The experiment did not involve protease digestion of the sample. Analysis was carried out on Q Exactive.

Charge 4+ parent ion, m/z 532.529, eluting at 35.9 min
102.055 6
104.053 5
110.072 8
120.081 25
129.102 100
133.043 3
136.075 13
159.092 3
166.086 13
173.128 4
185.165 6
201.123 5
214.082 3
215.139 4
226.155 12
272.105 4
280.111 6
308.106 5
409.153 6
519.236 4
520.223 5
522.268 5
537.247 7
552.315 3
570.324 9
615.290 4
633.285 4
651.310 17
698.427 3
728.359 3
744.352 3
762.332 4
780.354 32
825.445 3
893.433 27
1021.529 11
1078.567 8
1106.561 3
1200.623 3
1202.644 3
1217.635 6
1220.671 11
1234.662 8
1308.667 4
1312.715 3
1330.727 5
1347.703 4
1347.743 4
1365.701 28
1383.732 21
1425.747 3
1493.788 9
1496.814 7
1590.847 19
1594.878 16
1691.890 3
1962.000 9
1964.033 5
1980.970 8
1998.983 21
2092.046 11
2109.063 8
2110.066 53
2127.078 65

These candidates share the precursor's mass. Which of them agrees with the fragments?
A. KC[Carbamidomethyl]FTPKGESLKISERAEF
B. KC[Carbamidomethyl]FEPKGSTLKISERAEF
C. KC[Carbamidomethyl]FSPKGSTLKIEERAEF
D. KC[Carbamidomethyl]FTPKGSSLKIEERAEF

D, i.e. KC[Carbamidomethyl]FTPKGSSLKIEERAEF.

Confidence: near certain
Matched peaks:
102.055	Imm-E
120.081	Imm-F
133.043	Imm-C(cam)
166.086	y1
272.105	b2-NH3
409.153	int C[Carbamidomethyl]FT
519.236	b4-H2O
520.223	b4-NH3
522.268	y4
537.247	b4
570.324	int PKGSSL
651.310	y5
762.332	y6-H2O
780.354	y6
893.433	y7
1021.529	y8
1078.567	a10
1106.561	b10
1217.635	b11-NH3
1234.662	b11
1308.667	y11
1330.727	b12-NH3
1347.703	y12-H2O
1347.743	b12
1365.701	y12
1493.788	y13
1590.847	y14
1691.890	y15
1962.000	b17
1980.970	y17-H2O
1998.983	y17
2127.078	precursor